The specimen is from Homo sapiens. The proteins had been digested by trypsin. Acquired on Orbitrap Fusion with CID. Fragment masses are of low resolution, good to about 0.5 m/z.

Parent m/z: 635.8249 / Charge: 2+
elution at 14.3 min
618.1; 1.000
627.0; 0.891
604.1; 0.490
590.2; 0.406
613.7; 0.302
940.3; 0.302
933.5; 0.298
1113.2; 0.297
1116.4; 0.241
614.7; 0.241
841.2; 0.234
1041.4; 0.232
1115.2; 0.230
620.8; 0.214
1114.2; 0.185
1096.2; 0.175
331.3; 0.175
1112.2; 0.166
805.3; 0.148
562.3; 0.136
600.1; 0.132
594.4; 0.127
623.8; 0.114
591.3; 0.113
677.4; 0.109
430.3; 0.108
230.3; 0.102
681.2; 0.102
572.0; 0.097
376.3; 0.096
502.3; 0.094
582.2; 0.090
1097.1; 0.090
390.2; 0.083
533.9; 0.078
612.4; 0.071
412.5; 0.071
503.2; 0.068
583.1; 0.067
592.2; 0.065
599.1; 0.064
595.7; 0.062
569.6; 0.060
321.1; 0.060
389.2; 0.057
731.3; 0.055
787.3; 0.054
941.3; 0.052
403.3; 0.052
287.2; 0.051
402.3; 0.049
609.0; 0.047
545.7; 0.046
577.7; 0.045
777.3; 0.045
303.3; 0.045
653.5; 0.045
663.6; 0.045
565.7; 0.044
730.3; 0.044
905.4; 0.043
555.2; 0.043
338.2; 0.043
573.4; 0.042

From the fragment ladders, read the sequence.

For the precursor at m/z 635.8249 in charge state 2+, the neutral mass is 1269.635 Da.

y ions in order from the C-terminus, measured from water plus a proton (19.018):
y2 338.2: +319.2 = a gap that fits R + Y (order open)
y4 594.4: +256.2 = a mass that would fit Q + Q
y5 681.2: +86.8 = S
y6 841.2: +160.0 = C(+57.02)
y7 940.3: +99.1 = V
Beyond the last y ion, up to the whole peptide (MH+): 330.3 = T with the terminal +229.16

b series, N-terminal residue first, counted from a proton (1.007):
b1 331.3: +330.3 = T with the terminal +229.16
b2 430.3: +99.0 = V
b3 590.2: +159.9 = C(+57.02)
b4 677.4: +87.2 = S
b5 805.3: +127.9 = Q
b6 933.5: +128.2 = Q
From the last b ion to the whole peptide (MH+ - H2O): 319.1 = a gap that fits R + Y (order open)

Partial sequence: (+229.16)-TVC(+57.02)SQQ<gap 319.2>.

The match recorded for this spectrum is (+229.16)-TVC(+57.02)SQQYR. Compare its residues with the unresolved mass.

The gap of 319.2 is YR, calculated 319.164.
Whole peptide: calculated 1269.634 Da, measured 1269.635.

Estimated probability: 99%
Ion assignments: 338.2 -> y2; 594.4 -> y4; 681.2 -> y5; 841.2 -> y6; 940.3 -> y7; 331.3 -> b1; 430.3 -> b2; 590.2 -> b3; 677.4 -> b4; 805.3 -> b5; 933.5 -> b6; 321.1 -> y2-NH3; 787.3 -> b5-H2O; 303.3 -> a1; 402.3 -> a2; 562.3 -> a3; 777.3 -> a5; 905.4 -> a6; 627.0 -> precursor-H2O++; 591.3 -> b3 M+1; 941.3 -> y7 M+1